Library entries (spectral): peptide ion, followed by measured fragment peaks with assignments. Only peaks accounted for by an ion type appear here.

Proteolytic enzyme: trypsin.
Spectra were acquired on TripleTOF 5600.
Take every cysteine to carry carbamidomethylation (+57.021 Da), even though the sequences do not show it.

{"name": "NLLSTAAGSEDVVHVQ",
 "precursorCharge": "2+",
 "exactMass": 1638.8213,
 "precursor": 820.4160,
 "mz": [228.133, 341.215, 383.203, 482.278, 511.280, 600.337, 671.372, 696.368, 728.385, 811.422, 811.893, 825.407, 894.422, 912.451, 969.462, 1040.498, 1111.548, 1140.564, 1212.573, 1281.612, 1282.587, 1299.617, 1394.702, 1493.771],
 "intensity": [42, 45, 26, 11, 12, 28, 17, 12, 12, 15, 17, 14, 21, 24, 100, 73, 27, 8, 34, 8, 6, 66, 9, 8],
 "annotation": ["b2", "b3", "y3", "y4", "b5-H2O", "b6", "b7", "y6", "b8", "precursor-H2O²⁺", "precursor-NH3²⁺", "y7", "y8-H2O", "y8", "y9", "y10", "y11", "b12-H2O", "y12", "y13-H2O", "y13-NH3", "y13", "b14", "b15"]}
Match probability: 0.99